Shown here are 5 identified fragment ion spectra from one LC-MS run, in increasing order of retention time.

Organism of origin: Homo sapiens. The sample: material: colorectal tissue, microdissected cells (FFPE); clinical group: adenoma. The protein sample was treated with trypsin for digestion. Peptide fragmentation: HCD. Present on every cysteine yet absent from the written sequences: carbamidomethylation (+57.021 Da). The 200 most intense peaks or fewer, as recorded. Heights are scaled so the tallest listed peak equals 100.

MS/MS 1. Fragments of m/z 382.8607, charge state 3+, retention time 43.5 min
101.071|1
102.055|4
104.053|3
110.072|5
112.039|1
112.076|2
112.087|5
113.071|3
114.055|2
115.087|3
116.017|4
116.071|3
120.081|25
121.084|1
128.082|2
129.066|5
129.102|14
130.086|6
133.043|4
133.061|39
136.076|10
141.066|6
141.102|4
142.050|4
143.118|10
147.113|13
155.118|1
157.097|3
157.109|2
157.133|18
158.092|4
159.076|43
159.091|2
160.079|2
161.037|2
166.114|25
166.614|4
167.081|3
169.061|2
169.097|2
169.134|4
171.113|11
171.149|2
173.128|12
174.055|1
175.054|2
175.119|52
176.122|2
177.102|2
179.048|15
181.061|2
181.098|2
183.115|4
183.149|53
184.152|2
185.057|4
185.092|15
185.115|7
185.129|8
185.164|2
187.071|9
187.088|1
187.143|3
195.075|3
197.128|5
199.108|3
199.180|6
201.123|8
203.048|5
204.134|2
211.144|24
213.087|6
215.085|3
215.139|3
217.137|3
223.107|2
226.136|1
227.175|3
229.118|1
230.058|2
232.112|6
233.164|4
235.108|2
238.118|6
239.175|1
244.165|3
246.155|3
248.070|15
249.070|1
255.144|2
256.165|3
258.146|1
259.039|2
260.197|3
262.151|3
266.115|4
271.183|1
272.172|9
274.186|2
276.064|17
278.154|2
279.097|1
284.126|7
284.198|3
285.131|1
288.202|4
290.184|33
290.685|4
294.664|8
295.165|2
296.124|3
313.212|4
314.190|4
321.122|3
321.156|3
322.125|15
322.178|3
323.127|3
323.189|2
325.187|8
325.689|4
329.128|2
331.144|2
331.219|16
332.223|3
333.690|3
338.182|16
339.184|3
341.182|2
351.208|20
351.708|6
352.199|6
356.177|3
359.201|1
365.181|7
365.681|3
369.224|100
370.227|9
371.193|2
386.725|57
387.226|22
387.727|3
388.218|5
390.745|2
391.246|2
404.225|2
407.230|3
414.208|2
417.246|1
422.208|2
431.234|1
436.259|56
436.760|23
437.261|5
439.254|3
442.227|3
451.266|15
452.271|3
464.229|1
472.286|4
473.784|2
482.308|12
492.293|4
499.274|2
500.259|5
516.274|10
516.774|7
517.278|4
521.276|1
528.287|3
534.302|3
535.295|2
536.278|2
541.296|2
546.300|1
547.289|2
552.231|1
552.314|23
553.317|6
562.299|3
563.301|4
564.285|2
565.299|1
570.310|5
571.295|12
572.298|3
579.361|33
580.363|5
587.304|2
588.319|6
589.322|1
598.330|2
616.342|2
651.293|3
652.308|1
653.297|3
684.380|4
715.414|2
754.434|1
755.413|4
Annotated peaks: 175.119 (y1 +R) | 331.219 (y2 +R) | 166.114 (y2++) | 588.319 (y5 +AAD) | 294.664 (y5++) | 351.208 (y6++ +I) | 386.725 (y7++ +A) | 436.259 (y8++ +V) | 516.274 (y9++ +C) | 276.064 (b2 +N(deam)C) | 157.109 (y1-H2O) | 158.092 (y1-NH3) | 314.190 (y2-NH3) | 499.274 (y4-H2O) | 500.259 (y4-NH3) | 570.310 (y5-H2O) | 571.295 (y5-NH3) | 684.380 (y6-NH3) | 754.434 (y7-H2O) | 755.413 (y7-NH3) | 259.039 (b2-NH3) | 248.070 (a2) | 256.165 (int. AIA) | 284.198 (int. VAI) | 331.144 (int. CVA) | 371.193 (int. IAAD) | 414.208 (int. AADR) | 112.087 (imm(R-NH3)) | 133.043 (imm(C(cam))) | 166.614 (y2++ 13C) | 176.122 (y1 13C) | 249.070 (a2 13C) | 295.165 (y5++ 13C) | 332.223 (y2 13C) | 351.708 (y6++ 13C) | 387.226 (y7++ 13C) | 387.727 (y7++ 13C2) | 436.760 (y8++ 13C) | 437.261 (y8++ 13C2) | 516.774 (y9++ 13C) | 517.278 (y9++ 13C2) | 572.298 (y5-NH3 13C) | 589.322 (y5 13C)
Top hit: N(deam)CVAIAADRR 99%
Cleavages seen: 7 of 9
Protein: Proteasome subunit beta type-3 (PSMB3, P49720)
Location: 18-27
Protein's organism: Homo sapiens

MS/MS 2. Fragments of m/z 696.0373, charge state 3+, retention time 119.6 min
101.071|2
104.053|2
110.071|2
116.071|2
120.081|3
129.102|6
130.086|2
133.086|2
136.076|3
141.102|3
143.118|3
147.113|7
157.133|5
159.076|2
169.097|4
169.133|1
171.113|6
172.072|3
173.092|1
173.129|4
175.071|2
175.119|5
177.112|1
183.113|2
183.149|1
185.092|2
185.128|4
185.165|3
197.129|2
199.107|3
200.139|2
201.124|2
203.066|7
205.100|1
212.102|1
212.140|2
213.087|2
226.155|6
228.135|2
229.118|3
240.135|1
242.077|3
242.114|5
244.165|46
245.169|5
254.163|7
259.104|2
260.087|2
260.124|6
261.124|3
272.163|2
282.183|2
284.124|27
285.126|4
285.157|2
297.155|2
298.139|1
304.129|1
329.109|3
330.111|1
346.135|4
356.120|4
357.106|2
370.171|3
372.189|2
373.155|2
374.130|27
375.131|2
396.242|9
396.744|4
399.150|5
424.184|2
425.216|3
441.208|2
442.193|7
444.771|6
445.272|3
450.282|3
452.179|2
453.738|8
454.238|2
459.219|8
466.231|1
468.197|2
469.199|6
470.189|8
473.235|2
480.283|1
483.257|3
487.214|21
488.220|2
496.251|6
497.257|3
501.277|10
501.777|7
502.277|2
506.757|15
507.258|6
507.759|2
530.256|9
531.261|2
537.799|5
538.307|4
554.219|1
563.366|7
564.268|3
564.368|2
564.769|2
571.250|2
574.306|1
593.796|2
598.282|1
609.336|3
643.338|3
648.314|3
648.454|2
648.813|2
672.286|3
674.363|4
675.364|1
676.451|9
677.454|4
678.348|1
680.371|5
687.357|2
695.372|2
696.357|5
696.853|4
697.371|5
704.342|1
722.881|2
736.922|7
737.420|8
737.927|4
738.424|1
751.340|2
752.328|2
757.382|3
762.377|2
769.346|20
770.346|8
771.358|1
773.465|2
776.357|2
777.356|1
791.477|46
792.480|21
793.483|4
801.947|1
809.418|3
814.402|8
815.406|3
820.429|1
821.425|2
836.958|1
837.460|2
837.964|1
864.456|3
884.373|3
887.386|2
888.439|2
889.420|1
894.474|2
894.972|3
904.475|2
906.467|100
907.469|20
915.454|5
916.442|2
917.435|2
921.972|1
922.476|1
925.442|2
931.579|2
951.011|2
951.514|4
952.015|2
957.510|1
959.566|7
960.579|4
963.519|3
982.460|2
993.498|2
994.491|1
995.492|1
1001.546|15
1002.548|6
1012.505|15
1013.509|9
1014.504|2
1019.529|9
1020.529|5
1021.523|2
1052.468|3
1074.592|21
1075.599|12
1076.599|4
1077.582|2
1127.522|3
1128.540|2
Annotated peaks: 147.113 (y1 +K) | 244.165 (y2 +P) | 473.235 (y5 +GGD) | 530.256 (y6 +G) | 643.338 (y7 +L) | 757.382 (y8 +N) | 814.402 (y9 +G) | 915.454 (y10 +T) | 1012.505 (y11 +P) | 506.757 (y11++) | 1127.522 (y12 +D) | 564.268 (y12++) | 648.314 (y14++ +PA) | 254.163 (b2 +PR) | 450.282 (b4 +PV) | 563.366 (b5 +I) | 282.183 (b5++) | 676.451 (b6 +L) | 791.477 (b7 +D) | 396.242 (b7++) | 444.771 (b8++ +P) | 959.566 (b9 +A) | 480.283 (b9++) | 1074.592 (b10 +D) | 537.799 (b10++) | 864.456 (b18++) | 921.972 (b19++ +D) | 129.102 (y1-H2O) | 130.086 (y1-NH3) | 226.155 (y2-H2O) | 773.465 (b7-H2O) | 648.454 (a6) | 172.072 (int. GGG) | 228.135 (int. LGG) | 284.124 (int. DPA) | 285.157 (int. GNL) | 370.171 (int. PTGN) | 399.150 (int. DPAD) | 483.257 (int. PTGNL) | 245.169 (y2 13C) | 285.126 (int. DPA 13C) | 396.744 (b7++ 13C) | 445.272 (b8++ 13C) | 507.258 (y11++ 13C) | 507.759 (y11++ 13C2) | 531.261 (y6 13C) | 564.368 (b5 13C) | 564.769 (y12++ 13C) | 648.813 (y14++ 13C) | 677.454 (b6 13C) | 792.480 (b7 13C) | 793.483 (b7 13C2) | 815.406 (y9 13C) | 922.476 (b19++ 13C) | 1013.509 (y11 13C) | 1014.504 (y11 13C2) | 1075.599 (b10 13C) | 1076.599 (b10 13C2)
Top hit: PRPVILDPADPTGNLGGGDPK 99%
Cleavages seen: 17 of 20
Protein: 2'-5'-oligoadenylate synthase 1 (OAS1, P00973)
Location: 294-314
Protein's organism: Homo sapiens

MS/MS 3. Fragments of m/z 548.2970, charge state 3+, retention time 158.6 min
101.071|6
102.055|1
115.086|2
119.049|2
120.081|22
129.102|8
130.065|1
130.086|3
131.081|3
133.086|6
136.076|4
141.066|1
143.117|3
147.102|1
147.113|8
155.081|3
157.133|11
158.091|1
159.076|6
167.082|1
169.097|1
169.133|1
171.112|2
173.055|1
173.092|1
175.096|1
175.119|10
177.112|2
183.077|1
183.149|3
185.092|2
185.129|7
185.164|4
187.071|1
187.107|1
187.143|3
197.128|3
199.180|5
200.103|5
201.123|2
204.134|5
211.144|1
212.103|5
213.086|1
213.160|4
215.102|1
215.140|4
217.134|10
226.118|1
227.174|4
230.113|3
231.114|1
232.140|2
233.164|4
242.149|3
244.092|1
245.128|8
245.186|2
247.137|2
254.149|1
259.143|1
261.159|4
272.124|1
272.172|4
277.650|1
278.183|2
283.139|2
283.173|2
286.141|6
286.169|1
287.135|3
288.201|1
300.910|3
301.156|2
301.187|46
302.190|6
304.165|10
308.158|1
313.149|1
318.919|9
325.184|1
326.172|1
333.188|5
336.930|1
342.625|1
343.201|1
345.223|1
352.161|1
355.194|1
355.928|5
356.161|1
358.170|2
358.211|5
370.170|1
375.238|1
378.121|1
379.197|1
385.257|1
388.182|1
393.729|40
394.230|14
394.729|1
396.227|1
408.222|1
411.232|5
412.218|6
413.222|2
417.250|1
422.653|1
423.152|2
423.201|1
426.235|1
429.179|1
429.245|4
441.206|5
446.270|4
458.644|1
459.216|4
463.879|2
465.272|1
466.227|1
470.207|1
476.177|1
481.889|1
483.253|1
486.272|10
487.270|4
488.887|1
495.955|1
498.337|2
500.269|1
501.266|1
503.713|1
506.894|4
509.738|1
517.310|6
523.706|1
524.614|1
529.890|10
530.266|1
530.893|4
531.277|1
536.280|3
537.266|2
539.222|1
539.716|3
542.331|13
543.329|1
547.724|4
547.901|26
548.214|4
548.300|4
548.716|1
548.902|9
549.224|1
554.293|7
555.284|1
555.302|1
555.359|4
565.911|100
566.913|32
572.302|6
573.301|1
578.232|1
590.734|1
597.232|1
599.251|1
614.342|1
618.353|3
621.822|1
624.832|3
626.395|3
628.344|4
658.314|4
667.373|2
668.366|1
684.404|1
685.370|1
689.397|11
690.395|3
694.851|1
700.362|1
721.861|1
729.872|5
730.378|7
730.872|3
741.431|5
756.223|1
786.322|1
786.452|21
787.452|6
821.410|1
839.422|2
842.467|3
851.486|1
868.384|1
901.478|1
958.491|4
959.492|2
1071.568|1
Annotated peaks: 147.113 (y1 +K) | 204.134 (y2 +G) | 301.187 (y3 +P) | 429.245 (y4 +Q) | 542.331 (y5 +L) | 689.397 (y6 +F) | 786.452 (y7 +P) | 393.729 (y7++) | 901.478 (y8 +D) | 958.491 (y9 +G) | 159.076 (b2 +AS) | 230.113 (b3 +A) | 358.170 (b4 +Q) | 459.216 (b5 +T) | 572.302 (b6 +L) | 129.102 (y1-H2O) | 130.086 (y1-NH3) | 187.107 (y2-NH3) | 411.232 (y4-H2O) | 412.218 (y4-NH3) | 141.066 (b2-H2O) | 212.103 (b3-H2O) | 441.206 (b5-H2O) | 554.293 (b6-H2O) | 667.373 (b7-H2O) | 668.366 (b7-NH3) | 839.422 (b9-H2O) | 131.081 (a2) | 548.300 (precursor+++) | 283.139 (int. QPG) | 286.141 (int. LGD) | 287.135 (int. SAQ) | 358.211 (int. PFL) | 388.182 (int. SAQT) | 396.227 (int. LQPG) | 486.272 (int. PFLQ) | 101.071 (imm(Q)) | 120.081 (imm(F)) | 231.114 (b3 13C) | 302.190 (y3 13C) | 394.230 (y7++ 13C) | 394.729 (y7++ 13C2) | 413.222 (y4-NH3 13C) | 555.302 (b6-H2O 13C) | 573.301 (b6 13C) | 690.395 (y6 13C) | 787.452 (y7 13C) | 959.492 (y9 13C)
Top hit: ASAQTLLGDPFLQPGK 99%
Cleavages seen: 14 of 15
Protein: Mitogen-activated protein kinase kinase kinase 6 (MAP3K6, O95382)
Location: 895-910
Protein's organism: Homo sapiens

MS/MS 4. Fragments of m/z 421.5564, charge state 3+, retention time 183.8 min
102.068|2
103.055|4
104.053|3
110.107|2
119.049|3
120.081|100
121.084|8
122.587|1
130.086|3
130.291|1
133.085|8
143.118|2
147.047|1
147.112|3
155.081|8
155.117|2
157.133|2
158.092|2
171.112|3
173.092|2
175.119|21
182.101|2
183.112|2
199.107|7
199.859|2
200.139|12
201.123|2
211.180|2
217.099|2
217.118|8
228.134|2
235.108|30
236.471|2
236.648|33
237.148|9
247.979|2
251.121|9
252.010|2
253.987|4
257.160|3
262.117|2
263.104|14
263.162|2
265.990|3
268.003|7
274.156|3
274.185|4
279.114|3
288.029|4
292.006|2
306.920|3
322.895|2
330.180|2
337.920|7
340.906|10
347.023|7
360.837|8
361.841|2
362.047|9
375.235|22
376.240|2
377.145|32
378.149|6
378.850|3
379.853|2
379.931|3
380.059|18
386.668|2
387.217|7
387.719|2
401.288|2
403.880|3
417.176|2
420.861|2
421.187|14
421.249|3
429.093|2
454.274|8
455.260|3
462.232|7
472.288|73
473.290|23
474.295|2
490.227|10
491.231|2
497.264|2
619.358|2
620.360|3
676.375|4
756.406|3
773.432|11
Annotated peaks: 175.119 (y1 +R) | 274.185 (y2 +V) | 375.235 (y3 +T) | 472.288 (y4 +P) | 236.648 (y4++) | 619.358 (y5 +F) | 676.375 (y6 +G) | 773.432 (y7 +P) | 387.217 (y7++) | 263.104 (b2 +DF) | 377.145 (b3 +N) | 490.227 (b4 +I) | 158.092 (y1-NH3) | 257.160 (y2-NH3) | 454.274 (y4-H2O) | 455.260 (y4-NH3) | 228.134 (y4-NH3++) | 330.180 (y6-NH3++) | 756.406 (y7-NH3) | 235.108 (a2) | 462.232 (a4) | 155.081 (int. PG) | 171.112 (int. PT-CO) | 183.112 (int. TV-H2O) | 199.107 (int. PT) | 201.123 (int. TV) | 262.117 (int. FN) | 120.081 (imm(F)) | 121.084 (imm(F) 13C) | 237.148 (y4++ 13C) | 376.240 (y3 13C) | 378.149 (b3 13C) | 387.719 (y7++ 13C) | 473.290 (y4 13C) | 474.295 (y4 13C2) | 491.231 (b4 13C)
Top hit: DFNIPGFPTVR 99%
Cleavages seen: 9 of 10
Protein: Sulfhydryl oxidase 1 (QSOX1, O00391)
Location: 112-122
Protein's organism: Homo sapiens

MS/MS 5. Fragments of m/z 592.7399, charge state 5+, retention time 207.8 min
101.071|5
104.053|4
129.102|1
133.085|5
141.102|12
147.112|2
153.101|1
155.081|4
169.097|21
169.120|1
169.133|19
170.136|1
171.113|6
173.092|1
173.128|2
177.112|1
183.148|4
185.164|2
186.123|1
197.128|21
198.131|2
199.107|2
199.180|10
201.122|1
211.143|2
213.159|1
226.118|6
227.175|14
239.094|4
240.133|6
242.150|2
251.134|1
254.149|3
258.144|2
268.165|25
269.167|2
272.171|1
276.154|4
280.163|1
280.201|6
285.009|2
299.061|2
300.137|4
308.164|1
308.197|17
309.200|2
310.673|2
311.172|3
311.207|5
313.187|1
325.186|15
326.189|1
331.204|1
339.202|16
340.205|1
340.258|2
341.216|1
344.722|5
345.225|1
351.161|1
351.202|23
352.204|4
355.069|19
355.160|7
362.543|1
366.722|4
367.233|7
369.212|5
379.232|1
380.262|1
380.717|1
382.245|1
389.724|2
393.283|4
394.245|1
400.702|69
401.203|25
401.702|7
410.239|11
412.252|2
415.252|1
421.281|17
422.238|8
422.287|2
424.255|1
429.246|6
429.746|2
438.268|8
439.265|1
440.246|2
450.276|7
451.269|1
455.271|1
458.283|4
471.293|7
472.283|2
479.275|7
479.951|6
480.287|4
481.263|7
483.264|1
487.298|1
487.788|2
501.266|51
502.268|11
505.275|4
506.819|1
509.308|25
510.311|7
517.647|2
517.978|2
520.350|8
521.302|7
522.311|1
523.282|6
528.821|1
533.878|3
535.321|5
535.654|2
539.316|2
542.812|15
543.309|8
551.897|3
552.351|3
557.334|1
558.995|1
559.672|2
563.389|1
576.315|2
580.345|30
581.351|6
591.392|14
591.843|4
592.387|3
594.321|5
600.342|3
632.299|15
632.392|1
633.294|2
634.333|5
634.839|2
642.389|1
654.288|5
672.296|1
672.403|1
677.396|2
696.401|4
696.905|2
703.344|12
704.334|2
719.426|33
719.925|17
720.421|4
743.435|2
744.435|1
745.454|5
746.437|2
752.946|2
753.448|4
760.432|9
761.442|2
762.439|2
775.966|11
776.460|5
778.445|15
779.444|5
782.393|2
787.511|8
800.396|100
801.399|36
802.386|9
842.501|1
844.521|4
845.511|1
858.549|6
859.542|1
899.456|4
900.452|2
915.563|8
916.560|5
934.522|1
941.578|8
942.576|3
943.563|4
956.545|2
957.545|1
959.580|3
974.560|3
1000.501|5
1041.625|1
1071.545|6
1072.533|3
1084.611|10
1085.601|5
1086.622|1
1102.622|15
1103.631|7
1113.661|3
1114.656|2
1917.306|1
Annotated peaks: 147.112 (y1 +K) | 276.154 (y2 +E) | 501.266 (y4 +PQ) | 251.134 (y4++) | 632.299 (y5 +M) | 703.344 (y6 +A) | 800.396 (y7 +P) | 400.702 (y7++) | 899.456 (y8 +V) | 1000.501 (y9 +T) | 1071.545 (y10 +A) | 634.333 (y12++ +PV) | 169.097 (b2 +AP) | 240.133 (b3 +A) | 339.202 (b4 +V) | 410.239 (b5 +A) | 509.308 (b6 +V) | 580.345 (b7 +A) | 677.396 (b8 +P) | 778.445 (b9 +T) | 974.560 (b11 +PV) | 1102.622 (b12 +Q) | 129.102 (y1-H2O) | 258.144 (y2-H2O) | 782.393 (y7-H2O) | 760.432 (b9-H2O) | 956.545 (b11-H2O) | 1084.611 (b12-H2O) | 141.102 (a2) | 311.207 (a4) | 382.245 (a5) | 552.351 (a7) | 155.081 (int. AT-H2O) | 169.133 (int. PV-CO) | 171.113 (int. AV) | 173.092 (int. AT) | 173.128 (int. TV-CO) | 183.148 (int. PI-CO) | 185.164 (int. IV-CO) | 197.128 (int. PV) | 199.107 (int. PT) | 199.180 (int. II-CO) | 201.122 (int. TV) | 211.143 (int. PI) | 213.159 (int. IV) | 226.118 (int. QP) | 227.175 (int. II) | 242.150 (int. AVA) | 268.165 (int. PAV) | 300.137 (int. PAM) | 308.197 (int. PPI) | 325.186 (int. PVQ) | 341.216 (int. AVAV) | 355.160 (int. PQE) | 367.233 (int. VAPV) | 369.212 (int. VAPT) | 421.281 (int. PPII) | 422.238 (int. PVQP) | 438.268 (int. PAVAV) | 520.350 (int. PPIIV) | 523.282 (int. PTPVQ) | 654.288 (int. PAMPQE) | 101.071 (imm(Q)) | 104.053 (imm(M)) | 170.136 (int. PV-CO 13C) | 198.131 (int. PV 13C) | 269.167 (int. PAV 13C) | 309.200 (int. PPI 13C) | 326.189 (int. PVQ 13C) | 340.205 (b4 13C) | 401.203 (y7++ 13C) | 401.702 (y7++ 13C2) | 422.287 (int. PPII 13C) | 502.268 (y4 13C) | 510.311 (b6 13C) | 581.351 (b7 13C) | 634.839 (y12++ 13C) | 761.442 (b9-H2O 13C) | 762.439 (b9-H2O 13C2) | 779.444 (b9 13C) | 801.399 (y7 13C) | 900.452 (y8 13C) | 957.545 (b11-H2O 13C) | 1103.631 (b12 13C)
Top hit: APAVAVAPTPVQPPIIVAPVATVPAMPQEK 99%
Cleavages seen: 20 of 29
Protein: Ribosome-binding protein 1 (RRBP1, Q9P2E9)
Location: 102-131
Protein's organism: Homo sapiens